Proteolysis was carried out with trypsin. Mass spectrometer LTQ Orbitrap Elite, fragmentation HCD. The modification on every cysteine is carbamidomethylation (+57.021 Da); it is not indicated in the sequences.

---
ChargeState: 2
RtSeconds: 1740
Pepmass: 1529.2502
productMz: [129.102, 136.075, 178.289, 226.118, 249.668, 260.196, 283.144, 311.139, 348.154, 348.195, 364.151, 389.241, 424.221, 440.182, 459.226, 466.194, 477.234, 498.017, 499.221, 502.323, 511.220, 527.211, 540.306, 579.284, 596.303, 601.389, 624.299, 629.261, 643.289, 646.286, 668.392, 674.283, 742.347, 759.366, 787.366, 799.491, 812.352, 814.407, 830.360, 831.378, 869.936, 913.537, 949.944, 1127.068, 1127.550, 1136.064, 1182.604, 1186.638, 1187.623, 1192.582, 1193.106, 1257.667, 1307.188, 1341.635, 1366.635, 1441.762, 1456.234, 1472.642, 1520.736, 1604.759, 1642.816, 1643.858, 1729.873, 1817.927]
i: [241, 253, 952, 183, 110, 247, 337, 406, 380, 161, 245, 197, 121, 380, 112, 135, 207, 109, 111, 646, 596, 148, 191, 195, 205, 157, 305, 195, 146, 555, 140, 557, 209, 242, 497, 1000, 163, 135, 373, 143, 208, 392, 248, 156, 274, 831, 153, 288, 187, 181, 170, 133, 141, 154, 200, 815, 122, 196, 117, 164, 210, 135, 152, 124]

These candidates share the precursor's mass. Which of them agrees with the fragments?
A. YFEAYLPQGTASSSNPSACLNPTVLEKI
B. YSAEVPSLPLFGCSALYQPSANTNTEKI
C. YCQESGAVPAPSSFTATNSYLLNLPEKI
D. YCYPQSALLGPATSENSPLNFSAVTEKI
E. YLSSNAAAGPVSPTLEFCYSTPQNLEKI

It's A: YFEAYLPQGTASSSNPSACLNPTVLEKI. b and y ions matched in the spectrum: 17 for A, 2 for B, 2 for C, 2 for D and 3 for E.

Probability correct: 99%
Matched peaks: 136.075 [Imm-Y], 226.118 [int PQ], 260.196 [y(2)], 283.144 [a(2)], 311.139 [b(2)], 348.154 [int FEA], 364.151 [int EAY], 389.241 [y(3)], 440.182 [b(3)], 477.234 [int EAYL], 502.323 [y(4)], 511.220 [b(4)], 540.306 [int PTVLE], 601.389 [y(5)], 643.289 [int PSACLN], 646.286 [a(5)], 668.392 [int PTVLEK], 674.283 [b(5)], 759.366 [a(6)], 787.366 [b(6)], 799.491 [y(7)], 913.537 [y(8)], 1127.068 [y(22)-H2O^2], 1127.550 [y(22)-NH3^2], 1136.064 [y(22)^2], 1186.638 [y(10)], 1257.667 [y(11)], 1441.762 [y(13)], 1520.736 [prec-NH3^2], 1642.816 [y(15)], 1729.873 [y(16)]